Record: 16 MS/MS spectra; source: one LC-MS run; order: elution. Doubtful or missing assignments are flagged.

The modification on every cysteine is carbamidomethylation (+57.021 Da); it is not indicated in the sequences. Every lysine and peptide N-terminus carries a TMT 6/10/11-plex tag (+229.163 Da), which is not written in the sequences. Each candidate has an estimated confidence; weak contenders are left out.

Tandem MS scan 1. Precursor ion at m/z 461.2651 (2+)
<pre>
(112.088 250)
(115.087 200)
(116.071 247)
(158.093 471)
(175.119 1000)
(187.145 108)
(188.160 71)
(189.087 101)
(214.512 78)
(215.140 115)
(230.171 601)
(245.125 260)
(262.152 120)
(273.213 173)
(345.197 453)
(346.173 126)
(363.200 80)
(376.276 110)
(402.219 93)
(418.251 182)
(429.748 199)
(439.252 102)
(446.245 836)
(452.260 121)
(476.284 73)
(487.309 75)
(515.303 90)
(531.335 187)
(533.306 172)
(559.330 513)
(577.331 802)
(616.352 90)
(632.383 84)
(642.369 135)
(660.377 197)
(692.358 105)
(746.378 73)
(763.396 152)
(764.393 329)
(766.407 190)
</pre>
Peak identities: -
Potential peptides: no reliable match

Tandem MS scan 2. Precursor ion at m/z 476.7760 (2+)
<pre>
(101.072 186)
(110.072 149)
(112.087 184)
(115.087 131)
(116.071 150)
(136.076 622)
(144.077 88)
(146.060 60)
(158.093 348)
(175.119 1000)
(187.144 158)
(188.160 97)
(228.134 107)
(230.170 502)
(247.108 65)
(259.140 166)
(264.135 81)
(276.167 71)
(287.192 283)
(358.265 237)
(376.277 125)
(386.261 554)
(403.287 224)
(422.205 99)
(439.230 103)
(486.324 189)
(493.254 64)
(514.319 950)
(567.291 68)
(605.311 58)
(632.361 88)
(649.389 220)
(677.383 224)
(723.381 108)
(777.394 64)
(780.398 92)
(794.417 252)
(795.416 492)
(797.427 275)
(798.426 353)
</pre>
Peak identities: -
Potential peptides: none found

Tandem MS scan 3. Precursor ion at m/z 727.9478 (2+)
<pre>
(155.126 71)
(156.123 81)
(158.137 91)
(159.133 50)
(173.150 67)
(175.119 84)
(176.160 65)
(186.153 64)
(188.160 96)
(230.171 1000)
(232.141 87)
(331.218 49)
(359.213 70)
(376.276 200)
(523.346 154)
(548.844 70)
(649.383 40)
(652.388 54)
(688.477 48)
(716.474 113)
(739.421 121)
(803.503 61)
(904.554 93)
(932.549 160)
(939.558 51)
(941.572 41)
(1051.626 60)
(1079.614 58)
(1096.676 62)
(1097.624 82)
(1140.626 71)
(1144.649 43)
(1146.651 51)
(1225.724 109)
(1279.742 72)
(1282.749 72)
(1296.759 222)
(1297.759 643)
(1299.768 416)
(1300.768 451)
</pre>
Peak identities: -
Potential peptides: not identified

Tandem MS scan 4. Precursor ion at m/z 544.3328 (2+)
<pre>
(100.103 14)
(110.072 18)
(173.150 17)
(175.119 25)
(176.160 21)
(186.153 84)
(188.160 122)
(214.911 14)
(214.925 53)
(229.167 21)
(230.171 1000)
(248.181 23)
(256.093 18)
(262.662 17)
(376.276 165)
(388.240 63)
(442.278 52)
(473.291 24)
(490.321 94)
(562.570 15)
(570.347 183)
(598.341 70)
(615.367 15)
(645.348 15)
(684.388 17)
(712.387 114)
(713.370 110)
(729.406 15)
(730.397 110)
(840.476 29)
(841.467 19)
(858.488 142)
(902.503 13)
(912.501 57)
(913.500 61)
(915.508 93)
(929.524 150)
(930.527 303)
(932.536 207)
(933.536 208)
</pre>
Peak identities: -
Potential peptides: not identified

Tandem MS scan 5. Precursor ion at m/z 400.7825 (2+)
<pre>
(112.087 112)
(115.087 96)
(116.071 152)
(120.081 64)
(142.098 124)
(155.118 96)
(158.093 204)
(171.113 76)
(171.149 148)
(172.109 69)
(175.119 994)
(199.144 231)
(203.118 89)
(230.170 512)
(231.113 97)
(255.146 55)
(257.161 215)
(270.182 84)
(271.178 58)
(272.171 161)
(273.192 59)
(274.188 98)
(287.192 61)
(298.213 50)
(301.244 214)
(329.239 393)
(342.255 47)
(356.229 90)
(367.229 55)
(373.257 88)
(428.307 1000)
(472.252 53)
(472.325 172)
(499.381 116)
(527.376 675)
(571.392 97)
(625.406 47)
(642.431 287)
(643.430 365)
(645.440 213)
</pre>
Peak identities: -
Potential peptides: no peptide assigned

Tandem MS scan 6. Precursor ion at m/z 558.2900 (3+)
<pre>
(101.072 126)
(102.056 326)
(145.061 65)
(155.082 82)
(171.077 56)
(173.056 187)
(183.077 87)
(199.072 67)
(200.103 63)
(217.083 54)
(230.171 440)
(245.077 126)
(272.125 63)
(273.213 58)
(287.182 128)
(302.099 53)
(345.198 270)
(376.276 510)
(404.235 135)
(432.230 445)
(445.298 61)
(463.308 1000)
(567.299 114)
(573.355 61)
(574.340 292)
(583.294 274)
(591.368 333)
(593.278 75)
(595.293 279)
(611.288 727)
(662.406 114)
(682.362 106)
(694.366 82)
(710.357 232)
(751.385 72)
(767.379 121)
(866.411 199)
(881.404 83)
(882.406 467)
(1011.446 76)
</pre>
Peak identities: -
Potential peptides: unknown

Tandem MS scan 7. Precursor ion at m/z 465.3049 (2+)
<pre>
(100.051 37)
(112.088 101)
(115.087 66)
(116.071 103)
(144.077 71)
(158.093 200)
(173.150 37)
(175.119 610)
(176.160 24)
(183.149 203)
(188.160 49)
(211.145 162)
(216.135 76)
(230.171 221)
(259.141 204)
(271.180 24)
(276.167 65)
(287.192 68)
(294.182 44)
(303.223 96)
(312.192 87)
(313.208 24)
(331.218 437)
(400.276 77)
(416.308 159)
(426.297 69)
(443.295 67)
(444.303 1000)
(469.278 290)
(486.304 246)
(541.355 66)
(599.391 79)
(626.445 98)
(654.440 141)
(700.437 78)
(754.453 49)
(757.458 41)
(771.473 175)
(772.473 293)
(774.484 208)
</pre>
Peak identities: -
Potential peptides: no peptide assigned

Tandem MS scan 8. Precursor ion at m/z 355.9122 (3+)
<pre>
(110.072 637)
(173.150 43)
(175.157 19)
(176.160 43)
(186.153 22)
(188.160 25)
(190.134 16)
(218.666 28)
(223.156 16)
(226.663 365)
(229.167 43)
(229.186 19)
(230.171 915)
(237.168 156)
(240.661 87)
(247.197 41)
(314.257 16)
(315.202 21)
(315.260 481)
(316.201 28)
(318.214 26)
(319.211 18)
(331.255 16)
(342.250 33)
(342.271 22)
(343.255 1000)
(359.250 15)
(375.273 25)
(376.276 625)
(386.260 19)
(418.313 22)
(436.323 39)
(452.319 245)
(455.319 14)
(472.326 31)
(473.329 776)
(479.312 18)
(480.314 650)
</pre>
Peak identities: -
Potential peptides: no peptide assigned

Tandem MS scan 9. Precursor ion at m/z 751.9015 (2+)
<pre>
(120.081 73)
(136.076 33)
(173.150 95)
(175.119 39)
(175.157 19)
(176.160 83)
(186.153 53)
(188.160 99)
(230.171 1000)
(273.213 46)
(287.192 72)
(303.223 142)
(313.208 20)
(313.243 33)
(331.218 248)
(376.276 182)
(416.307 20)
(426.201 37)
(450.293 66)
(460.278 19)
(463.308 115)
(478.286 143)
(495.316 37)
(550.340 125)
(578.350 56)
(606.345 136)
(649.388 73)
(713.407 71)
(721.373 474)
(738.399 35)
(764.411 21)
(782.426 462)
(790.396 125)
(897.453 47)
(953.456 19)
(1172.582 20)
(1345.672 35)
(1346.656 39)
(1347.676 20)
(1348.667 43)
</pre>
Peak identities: -
Potential peptides: none found

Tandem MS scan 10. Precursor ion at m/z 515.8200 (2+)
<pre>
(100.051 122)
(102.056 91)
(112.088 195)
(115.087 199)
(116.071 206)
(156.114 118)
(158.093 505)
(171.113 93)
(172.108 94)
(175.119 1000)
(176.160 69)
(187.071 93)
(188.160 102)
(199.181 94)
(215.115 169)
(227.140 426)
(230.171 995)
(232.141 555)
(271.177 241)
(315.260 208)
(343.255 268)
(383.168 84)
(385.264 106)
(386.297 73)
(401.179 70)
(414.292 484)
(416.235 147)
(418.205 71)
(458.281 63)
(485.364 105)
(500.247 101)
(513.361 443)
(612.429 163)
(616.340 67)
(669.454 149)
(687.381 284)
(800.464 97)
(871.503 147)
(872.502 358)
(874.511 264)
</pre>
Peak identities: -
Potential peptides: no confident match

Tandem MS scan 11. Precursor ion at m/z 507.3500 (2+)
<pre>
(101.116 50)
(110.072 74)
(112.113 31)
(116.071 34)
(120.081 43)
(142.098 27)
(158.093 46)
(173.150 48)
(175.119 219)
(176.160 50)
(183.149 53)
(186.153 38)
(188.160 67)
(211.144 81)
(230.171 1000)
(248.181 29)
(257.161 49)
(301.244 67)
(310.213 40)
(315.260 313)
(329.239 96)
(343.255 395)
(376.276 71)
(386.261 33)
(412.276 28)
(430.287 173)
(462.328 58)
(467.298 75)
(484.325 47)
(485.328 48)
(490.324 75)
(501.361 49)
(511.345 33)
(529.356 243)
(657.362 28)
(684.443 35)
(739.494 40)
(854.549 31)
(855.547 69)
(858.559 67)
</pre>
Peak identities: -
Potential peptides: unidentified

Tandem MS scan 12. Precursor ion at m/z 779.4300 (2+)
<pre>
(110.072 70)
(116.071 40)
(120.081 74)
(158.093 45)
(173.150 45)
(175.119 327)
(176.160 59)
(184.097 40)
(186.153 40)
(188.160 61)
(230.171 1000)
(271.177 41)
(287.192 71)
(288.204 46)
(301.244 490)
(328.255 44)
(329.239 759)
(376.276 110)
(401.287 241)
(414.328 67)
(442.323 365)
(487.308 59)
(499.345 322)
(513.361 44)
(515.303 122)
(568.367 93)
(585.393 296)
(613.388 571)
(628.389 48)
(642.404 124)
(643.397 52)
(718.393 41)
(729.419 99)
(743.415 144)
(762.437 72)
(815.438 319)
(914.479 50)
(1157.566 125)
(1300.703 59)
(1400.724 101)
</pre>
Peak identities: -
Potential peptides: not identified

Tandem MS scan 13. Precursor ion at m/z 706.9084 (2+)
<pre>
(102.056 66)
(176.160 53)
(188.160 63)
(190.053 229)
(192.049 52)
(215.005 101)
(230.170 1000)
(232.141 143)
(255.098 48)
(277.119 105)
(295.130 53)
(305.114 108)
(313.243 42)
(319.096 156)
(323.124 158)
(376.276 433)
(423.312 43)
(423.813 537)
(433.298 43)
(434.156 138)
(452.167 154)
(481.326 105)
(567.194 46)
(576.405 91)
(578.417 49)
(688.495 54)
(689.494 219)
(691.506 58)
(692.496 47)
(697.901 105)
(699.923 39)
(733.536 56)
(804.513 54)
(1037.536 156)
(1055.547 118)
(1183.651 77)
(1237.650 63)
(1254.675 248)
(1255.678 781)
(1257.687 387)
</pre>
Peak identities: -
Potential peptides: not identified

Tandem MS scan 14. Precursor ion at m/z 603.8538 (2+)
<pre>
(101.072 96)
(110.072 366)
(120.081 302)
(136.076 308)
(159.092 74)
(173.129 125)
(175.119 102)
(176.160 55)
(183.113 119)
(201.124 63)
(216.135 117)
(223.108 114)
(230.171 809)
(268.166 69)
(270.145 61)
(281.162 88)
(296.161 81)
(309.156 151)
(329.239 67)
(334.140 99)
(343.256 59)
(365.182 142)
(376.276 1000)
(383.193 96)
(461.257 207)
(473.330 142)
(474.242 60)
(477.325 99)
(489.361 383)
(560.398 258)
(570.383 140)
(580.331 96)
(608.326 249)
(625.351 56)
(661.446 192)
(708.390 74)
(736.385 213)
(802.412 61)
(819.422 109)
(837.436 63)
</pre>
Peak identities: -
Potential peptides: not identified

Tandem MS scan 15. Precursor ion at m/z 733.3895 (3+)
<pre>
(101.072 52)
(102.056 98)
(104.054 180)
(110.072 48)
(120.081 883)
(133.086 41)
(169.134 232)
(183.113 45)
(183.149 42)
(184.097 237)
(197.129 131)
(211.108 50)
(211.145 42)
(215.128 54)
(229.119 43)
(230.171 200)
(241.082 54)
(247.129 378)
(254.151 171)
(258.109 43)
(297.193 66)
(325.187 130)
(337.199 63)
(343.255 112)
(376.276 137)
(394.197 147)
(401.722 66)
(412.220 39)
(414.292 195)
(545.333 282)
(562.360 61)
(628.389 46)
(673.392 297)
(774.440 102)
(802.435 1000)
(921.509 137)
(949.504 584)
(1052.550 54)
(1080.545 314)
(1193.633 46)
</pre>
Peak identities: -
Potential peptides: unidentified

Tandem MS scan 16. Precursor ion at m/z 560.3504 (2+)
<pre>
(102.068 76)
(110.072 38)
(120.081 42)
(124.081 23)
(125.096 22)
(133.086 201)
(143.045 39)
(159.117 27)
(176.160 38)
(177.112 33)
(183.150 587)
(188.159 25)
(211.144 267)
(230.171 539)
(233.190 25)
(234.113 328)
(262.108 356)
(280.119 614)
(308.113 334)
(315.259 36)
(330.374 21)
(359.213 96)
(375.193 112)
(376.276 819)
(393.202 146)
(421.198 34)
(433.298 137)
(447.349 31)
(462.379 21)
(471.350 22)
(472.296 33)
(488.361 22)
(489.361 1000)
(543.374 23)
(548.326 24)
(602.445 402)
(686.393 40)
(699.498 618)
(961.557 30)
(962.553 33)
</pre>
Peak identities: -
Potential peptides: unidentified

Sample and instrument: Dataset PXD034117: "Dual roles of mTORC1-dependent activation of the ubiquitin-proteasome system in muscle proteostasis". The sample originates from Mus musculus. The enzyme used for digestion was trypsin. Measurements were performed with Q Exactive HF as the instrument.